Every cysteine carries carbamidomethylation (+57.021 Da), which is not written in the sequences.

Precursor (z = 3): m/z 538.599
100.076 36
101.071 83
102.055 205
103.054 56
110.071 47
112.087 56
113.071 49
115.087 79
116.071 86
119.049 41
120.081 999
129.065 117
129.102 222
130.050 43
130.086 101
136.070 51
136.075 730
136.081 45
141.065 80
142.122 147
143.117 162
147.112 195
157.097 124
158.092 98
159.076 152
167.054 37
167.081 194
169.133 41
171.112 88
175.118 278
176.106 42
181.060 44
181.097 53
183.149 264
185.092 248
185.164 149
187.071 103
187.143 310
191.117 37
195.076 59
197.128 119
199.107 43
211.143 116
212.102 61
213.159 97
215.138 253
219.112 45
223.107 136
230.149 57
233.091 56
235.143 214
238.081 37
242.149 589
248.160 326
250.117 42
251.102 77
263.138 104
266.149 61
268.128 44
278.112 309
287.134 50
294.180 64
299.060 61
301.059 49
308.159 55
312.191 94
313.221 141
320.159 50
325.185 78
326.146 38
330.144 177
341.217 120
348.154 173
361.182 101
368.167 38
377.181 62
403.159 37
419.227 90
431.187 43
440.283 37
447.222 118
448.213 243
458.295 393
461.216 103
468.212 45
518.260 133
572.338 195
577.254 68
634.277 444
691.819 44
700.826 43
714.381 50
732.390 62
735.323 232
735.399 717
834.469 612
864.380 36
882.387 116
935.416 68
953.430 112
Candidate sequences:
1. ITPSYVAFTGESGER, probability 0.99
Modifications: none | Molecular formula: C71H108N18O25 | Monoisotopic mass: 1612.7733 Da | Share of listed intensity explained: 41% | Source protein: Endoplasmic reticulum chaperone BIP (Bm13661, A0A0H5S5G0) | Precursor neutral mass: 1612.775 Da
What each peak is:
  175.118 y1
  361.182 y3
  181.097 y3²⁺
  448.213 y4
  577.254 y5
  634.277 y6
  735.323 y7
  368.167 y7²⁺
  882.387 y8
  953.430 y9
  215.138 b2
  312.191 b3
  732.390 b7
  158.092 y1-NH3
  287.134 y2-NH3
  431.187 y4-NH3
  864.380 y8-H2O
  935.416 y9-H2O
  468.212 y9-H2O²⁺
  197.128 b2-H2O
  294.180 b3-H2O
  714.381 b7-H2O
  187.143 a2
  320.159 internal-AFT
  330.144 internal-PSY-H2O
  348.154 internal-PSY
  377.181 internal-AFTG
  419.227 internal-VAFT
  447.222 internal-PSYV
  518.260 internal-PSYVA
  102.055 immonium E
  112.087 immonium R-NH3
  120.081 immonium F
  136.075 immonium Y
Probable second peptide in the scan: AGIVYNPITK/2 at m/z 538.31, with b2 129.065, y1 147.112, b3 242.149, y2 248.160, b4 341.217, y4 458.295, y5 572.338, y6 735.399, y7 834.469

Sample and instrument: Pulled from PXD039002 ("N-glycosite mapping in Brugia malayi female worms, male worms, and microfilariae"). The biological source of the sample is Brugia malayi. Protease used: trypsin. The data come from Q Exactive.